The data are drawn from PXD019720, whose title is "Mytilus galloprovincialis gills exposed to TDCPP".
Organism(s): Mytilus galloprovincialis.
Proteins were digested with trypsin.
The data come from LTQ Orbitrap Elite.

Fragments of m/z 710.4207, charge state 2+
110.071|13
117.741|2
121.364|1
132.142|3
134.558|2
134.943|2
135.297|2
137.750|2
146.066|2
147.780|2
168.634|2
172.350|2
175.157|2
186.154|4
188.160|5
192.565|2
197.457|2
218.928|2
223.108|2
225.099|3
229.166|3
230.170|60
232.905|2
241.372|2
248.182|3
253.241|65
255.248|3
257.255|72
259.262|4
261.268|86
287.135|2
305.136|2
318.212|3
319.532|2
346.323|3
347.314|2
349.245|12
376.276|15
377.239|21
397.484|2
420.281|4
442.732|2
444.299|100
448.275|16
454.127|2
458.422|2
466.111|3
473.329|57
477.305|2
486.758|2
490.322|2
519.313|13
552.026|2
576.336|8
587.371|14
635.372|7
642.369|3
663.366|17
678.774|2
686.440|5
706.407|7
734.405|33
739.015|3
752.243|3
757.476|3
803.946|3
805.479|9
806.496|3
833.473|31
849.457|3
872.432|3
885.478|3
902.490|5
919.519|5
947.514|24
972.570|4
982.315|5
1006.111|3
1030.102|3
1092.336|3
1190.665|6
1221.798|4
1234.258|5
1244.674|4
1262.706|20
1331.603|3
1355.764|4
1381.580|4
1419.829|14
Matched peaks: 376.276 -> y1 +K(tmt), 473.329 -> y2 +P, 587.371 -> y3 +N, 686.440 -> y4 +V, 757.476 -> y5 +A, 972.570 -> y8 +AGS, 377.239 -> b1 +(tmt)-F, 448.275 -> b2 +A, 519.313 -> b3 +A, 576.336 -> b4 +G, 663.366 -> b5 +S, 734.405 -> b6 +A, 833.473 -> b7 +V, 947.514 -> b8 +N, 349.245 -> a1, 420.281 -> a2, 635.372 -> a5, 706.407 -> a6, 805.479 -> a7, 919.519 -> a8, 1419.829 -> parent, 287.135 -> int(AAGS), 230.170 -> whole tag
Possible identities:
* (tmt)-FAAGSAVNPK(tmt): 0.99
PTMs: a TMT 6/10/11-plex tag on the N-terminus and a TMT 6/10/11-plex tag on K10
Theoretical neutral mass: 1418.8287 Da
Precursor error: -1.3 ppm
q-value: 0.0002
Protein match: Uncharacterized protein (MGAL_10B060094, A0A8B6D5S7)
Protein positions: 57-66
Observed mass: 1418.827 Da